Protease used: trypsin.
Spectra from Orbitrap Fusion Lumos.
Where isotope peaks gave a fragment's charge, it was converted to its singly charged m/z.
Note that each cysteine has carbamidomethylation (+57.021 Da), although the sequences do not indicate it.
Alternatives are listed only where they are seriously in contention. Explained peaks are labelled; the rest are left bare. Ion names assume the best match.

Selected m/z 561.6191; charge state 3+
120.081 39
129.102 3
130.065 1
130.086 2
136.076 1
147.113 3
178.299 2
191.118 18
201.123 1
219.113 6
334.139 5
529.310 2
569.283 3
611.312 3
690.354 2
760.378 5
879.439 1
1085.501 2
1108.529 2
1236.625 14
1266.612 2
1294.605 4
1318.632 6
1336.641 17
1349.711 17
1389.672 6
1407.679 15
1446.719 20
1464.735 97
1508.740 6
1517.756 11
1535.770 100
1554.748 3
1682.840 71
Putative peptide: no peptide assigned
Precursor neutral mass: 1681.835 Da